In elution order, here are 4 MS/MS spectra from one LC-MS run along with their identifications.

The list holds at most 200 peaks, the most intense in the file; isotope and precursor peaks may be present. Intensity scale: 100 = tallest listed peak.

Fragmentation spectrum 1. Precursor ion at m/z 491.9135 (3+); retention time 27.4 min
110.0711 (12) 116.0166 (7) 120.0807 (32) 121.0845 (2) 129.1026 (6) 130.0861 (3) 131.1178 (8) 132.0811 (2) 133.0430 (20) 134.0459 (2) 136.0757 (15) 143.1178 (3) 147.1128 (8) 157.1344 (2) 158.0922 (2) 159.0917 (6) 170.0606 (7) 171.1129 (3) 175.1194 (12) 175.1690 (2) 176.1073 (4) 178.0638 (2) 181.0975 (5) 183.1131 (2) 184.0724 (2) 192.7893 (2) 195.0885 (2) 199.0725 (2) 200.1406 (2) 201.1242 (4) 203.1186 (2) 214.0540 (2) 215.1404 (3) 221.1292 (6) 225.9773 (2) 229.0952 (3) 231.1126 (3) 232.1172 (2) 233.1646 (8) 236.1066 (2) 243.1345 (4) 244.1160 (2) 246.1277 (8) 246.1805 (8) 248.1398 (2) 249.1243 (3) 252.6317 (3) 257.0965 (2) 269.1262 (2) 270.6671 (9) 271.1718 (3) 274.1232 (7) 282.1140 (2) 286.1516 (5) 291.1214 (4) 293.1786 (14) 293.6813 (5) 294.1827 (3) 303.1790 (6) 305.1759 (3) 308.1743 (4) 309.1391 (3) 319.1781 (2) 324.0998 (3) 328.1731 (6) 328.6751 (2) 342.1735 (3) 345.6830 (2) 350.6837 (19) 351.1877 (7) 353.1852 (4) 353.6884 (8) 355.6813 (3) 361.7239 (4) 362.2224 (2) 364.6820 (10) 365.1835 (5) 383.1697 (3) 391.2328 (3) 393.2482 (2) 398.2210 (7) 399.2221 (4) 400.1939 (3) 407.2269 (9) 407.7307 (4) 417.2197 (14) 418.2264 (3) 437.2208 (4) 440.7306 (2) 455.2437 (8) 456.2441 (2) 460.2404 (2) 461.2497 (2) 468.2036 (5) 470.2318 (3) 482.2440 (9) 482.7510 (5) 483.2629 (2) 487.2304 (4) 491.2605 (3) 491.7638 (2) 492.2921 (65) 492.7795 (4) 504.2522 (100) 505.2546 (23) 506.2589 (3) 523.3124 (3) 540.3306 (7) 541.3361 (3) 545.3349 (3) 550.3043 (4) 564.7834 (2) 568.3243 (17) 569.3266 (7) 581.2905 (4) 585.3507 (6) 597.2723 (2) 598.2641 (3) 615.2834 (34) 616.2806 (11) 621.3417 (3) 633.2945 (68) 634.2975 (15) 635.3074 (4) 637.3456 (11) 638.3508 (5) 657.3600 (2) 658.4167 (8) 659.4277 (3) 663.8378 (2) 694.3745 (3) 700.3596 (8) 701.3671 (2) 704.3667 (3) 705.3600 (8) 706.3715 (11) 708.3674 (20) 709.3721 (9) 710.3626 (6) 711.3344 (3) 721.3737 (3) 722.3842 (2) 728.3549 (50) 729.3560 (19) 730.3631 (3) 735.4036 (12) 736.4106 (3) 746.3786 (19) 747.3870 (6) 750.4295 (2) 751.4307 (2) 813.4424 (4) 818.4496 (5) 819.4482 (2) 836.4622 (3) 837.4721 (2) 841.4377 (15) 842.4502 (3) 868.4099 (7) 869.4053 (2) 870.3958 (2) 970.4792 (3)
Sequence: FLHGLC(cam)LESNQR (99%)
Peaks accounted for: immonium H 110.0711; immonium F 120.0807; immonium F M+1 121.0845; immonium C(cam) 133.0430; immonium C(cam) M+1 134.0459; internal-GL-CO 143.1178; y1-NH3 158.0922; internal-GL 171.1129; y1 175.1194; internal-HG 195.0885; internal-LE-CO 215.1404; a2 233.1646; internal-LE 243.1345; y4-NH3++ 244.1160; internal-LC(cam)-CO 246.1277; y4++ 252.6317; internal-LC(cam) 274.1232; y2-NH3 286.1516; y2 303.1790; internal-LHG 308.1743; b6-H2O++ 355.6813; b6++ 364.6820; b6++ M+1 365.1835; b3 398.2210; b3 M+1 399.2221; y3-NH3 400.1939; y3 417.2197; y3 M+1 418.2264; b4 455.2437; b4 M+1 456.2441; internal-HGLC(cam) 468.2036; y4-NH3 487.2304; y4 504.2522; y4 M+1 505.2546; y4 M+2 506.2589; a5 540.3306; a5 M+1 541.3361; b5-H2O 550.3043; b5 568.3243; b5 M+1 569.3266; y5-H2O 615.2834; y5 633.2945; y5 M+1 634.2975; y11++ 663.8378; a6 700.3596; a6 M+1 701.3671; b6 728.3549; b6 M+1 729.3560; b6 M+2 730.3631; y6 746.3786; y6 M+1 747.3870; a7 813.4424; b7 841.4377; b8 970.4792

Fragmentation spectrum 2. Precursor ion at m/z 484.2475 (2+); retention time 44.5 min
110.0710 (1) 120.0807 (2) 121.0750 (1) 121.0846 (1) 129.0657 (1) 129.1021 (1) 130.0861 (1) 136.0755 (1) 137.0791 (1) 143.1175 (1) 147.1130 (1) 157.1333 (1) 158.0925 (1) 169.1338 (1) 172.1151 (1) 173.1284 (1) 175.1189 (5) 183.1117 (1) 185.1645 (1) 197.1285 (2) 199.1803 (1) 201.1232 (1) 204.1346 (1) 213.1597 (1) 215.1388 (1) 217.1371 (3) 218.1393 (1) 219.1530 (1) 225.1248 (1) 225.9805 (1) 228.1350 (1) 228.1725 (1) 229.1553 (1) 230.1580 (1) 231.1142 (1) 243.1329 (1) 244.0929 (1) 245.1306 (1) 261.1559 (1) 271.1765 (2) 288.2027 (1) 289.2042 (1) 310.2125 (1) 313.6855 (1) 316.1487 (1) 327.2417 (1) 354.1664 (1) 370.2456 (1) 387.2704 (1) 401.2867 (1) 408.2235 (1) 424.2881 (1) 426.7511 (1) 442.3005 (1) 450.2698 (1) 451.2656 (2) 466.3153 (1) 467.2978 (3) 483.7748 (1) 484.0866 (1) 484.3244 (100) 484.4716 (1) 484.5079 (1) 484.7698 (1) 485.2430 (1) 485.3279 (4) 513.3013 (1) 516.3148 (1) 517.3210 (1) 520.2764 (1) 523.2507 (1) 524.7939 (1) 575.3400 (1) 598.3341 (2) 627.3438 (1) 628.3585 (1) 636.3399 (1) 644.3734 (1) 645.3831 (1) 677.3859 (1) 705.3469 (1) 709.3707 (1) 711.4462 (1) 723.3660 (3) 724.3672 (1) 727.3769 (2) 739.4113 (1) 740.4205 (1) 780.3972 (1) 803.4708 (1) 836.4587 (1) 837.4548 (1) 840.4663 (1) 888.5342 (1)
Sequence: MLSLDFGGK (99%)
Peaks accounted for: immonium F 120.0807; immonium F M+1 121.0846; y1-H2O 129.1021; y1-NH3 130.0861; y1 147.1130; y2 204.1346; a2 217.1371; a2 M+1 218.1393; b2 245.1306; y3 261.1559; internal-SLD 316.1487; y4 408.2235; y5 523.2507; y6 636.3399; y7-H2O 705.3469; y7 723.3660; y7 M+1 724.3672; y8 836.4587; y8 M+1 837.4548

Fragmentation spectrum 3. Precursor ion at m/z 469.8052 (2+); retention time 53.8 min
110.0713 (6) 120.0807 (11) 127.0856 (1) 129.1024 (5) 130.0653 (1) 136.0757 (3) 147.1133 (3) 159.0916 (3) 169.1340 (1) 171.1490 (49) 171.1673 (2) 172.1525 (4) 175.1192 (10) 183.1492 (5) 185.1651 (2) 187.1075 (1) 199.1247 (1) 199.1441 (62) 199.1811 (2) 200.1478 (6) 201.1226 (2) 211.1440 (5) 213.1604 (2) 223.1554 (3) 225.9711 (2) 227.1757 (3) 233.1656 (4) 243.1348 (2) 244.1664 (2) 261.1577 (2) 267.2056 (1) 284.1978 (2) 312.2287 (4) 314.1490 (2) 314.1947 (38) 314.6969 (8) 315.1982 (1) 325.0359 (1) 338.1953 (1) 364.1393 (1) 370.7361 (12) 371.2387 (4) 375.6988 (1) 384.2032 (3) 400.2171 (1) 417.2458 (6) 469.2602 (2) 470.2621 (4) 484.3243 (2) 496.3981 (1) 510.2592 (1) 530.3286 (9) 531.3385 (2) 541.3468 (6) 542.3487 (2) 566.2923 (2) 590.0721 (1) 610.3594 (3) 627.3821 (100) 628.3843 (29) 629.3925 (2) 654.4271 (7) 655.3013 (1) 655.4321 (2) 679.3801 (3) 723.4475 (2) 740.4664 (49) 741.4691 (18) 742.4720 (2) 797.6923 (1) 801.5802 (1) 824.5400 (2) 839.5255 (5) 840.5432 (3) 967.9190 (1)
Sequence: VVLPLLER (99%)
Peaks accounted for: a2 171.1490; a2 M+1 172.1525; y1 175.1192; internal-LP-CO 183.1492; internal-VL-CO 185.1651; b2 199.1441; internal-LL-CO 199.1811; b2 M+1 200.1478; internal-LP 211.1440; internal-VL 213.1604; internal-LL 227.1757; internal-LE 243.1348; b3 312.2287; y5++ 314.1947; y5++ M+1 314.6969; y5++ M+2 315.1982; y6++ 370.7361; y6++ M+1 371.2387; y3-NH3 400.2171; y3 417.2458; y4 530.3286; y5-NH3 610.3594; y5 627.3821; y5 M+1 628.3843; y5 M+2 629.3925; y6 740.4664; y6 M+1 741.4691; y6 M+2 742.4720

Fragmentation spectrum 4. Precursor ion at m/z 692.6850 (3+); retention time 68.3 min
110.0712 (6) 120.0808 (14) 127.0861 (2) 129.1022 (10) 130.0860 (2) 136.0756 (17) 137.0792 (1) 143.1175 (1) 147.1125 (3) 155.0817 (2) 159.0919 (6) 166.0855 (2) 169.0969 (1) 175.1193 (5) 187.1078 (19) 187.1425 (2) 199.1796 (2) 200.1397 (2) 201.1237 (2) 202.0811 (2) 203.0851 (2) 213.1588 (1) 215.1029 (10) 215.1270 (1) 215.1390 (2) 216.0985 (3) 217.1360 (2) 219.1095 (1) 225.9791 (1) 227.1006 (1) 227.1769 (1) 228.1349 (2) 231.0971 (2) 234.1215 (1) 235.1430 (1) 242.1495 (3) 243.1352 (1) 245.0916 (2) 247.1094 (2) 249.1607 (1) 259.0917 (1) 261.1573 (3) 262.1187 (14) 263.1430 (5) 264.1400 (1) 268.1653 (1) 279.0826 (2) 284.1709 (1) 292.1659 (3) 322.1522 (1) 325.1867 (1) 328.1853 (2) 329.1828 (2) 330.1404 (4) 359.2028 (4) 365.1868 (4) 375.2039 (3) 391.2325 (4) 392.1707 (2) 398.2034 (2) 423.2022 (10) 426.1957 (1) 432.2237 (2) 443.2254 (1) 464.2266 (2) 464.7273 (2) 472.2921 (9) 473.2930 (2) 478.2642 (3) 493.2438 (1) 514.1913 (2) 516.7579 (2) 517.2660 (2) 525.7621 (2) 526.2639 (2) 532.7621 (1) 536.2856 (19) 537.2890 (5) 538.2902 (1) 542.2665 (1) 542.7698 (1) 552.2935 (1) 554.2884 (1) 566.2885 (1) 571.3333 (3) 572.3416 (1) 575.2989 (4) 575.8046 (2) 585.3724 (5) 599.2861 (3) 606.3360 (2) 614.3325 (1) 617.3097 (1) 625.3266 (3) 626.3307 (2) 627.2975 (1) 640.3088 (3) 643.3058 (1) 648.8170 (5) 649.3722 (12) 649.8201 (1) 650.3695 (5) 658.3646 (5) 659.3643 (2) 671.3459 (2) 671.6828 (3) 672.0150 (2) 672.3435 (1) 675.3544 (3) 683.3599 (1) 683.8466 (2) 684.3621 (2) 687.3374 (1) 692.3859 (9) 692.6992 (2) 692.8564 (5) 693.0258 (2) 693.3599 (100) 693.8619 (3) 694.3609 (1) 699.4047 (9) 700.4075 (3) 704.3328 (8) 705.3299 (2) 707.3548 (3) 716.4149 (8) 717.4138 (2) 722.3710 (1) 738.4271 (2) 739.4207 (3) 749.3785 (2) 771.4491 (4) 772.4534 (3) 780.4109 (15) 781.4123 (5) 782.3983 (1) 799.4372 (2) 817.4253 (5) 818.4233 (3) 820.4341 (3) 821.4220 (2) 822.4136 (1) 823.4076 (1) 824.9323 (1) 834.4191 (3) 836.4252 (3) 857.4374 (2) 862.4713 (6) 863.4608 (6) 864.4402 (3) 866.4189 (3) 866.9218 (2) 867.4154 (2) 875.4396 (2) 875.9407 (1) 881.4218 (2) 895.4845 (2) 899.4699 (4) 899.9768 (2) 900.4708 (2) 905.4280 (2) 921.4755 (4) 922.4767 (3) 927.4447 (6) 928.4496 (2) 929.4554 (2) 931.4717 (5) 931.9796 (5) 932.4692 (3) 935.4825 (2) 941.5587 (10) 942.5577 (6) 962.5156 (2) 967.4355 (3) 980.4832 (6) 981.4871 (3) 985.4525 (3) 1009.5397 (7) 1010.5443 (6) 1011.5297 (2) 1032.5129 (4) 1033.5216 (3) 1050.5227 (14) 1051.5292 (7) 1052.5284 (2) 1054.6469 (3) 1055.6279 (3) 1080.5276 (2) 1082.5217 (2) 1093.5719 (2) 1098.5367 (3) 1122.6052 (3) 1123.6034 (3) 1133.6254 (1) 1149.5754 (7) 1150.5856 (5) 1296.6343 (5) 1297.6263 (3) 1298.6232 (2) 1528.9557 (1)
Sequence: DVIQNHLTEVM(ox)MLLTM(ox)R (99%)
Peaks accounted for: immonium H 110.0712; y1 175.1193; a2 187.1078; b2 215.1029; y2 322.1522; y5++ 325.1867; b3 328.1853; y3-CH4SO 359.2028; internal-M(ox)ML 392.1707; y3 423.2022; y7++ 464.2266; y7++ M+1 464.7273; b9-H2O++ 516.7579; b9++ 525.7621; b9++ M+1 526.2639; y4 536.2856; y4 M+1 537.2890; y4 M+2 538.2902; b10-H2O++ 566.2885; b10++ 575.2989; b10++ M+1 575.8046; y5-CH4SO 585.3724; b11-NH3++ 640.3088; b11++ 648.8170; y5 649.3722; y5 M+1 650.3695; prec-CH4SO+++ 671.3459; prec-CH4SO+++ M+1 671.6828; prec-CH4SO+++ M+2 672.0150; prec-CH4SO+++ M+3 672.3435; b6 707.3548; y6-CH4SO 716.4149; y6-CH4SO M+1 717.4138; y6 780.4109; y6 M+1 781.4123; b7 820.4341; y14-NH3++ 866.4189; y14-NH3++ M+1 866.9218; y15-CH4SO++ 899.4699; y15-CH4SO++ M+1 899.9768; y15-CH4SO++ M+2 900.4708; b8 921.4755; b8 M+1 922.4767; y7 927.4447; y7 M+1 928.4496; y7 M+2 929.4554; y15++ 931.4717; y15++ M+1 931.9796; y8-CH4SO 962.5156; b9-H2O 1032.5129; b9-H2O M+1 1033.5216; b9 1050.5227; b9 M+1 1051.5292; b9 M+2 1052.5284; b11 1296.6343; b11 M+1 1297.6263; b11 M+2 1298.6232

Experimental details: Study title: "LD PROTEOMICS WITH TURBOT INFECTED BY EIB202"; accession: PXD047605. Source species: Scophthalmus maximus. Turbot were injected intraperitoneally with PBS, live Edwardsiella piscicida EIB202, or inactivated EIB202 to test how immune stimulation changes the liver lipid droplet proteome. Liver lipid droplets were isolated 48 hours after injection and analysed by label-free quantitative proteomics. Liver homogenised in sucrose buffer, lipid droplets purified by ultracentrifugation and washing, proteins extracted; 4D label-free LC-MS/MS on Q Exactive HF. Conditions of this sample: material: liver lipid droplets; time: 48 hours post-injection; treatment: PBS injection (control). Digest: trypsin. The instrument in this experiment was Q Exactive HF; ions were fragmented by HCD.